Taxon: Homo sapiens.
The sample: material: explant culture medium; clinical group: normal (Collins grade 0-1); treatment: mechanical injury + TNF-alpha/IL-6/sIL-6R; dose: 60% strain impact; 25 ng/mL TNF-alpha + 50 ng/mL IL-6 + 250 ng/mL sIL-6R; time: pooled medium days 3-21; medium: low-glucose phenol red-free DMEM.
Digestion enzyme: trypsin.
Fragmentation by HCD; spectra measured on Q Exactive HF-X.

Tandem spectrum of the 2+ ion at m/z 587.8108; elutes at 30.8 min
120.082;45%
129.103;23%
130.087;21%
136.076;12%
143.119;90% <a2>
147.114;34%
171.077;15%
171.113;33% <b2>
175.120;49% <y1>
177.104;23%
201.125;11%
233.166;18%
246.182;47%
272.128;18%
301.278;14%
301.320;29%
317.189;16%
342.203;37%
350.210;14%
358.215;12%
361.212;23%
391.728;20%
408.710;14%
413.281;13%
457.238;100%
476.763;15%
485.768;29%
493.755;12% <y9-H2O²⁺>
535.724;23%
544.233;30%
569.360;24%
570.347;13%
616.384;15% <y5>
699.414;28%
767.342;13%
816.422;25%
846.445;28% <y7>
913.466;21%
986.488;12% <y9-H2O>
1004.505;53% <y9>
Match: GLGTDDNTLIR, 90%
Molecular formula: C48H83N15O19
Calculated mass: 1173.5990 Da
Precursor error: +6.9 ppm
Share of listed intensity explained: 27%
Bond coverage: 4 of 10
Protein match: Annexin A4 (ANXA4, P09525)
Protein positions: 260-270
Observed mass: 1173.607 Da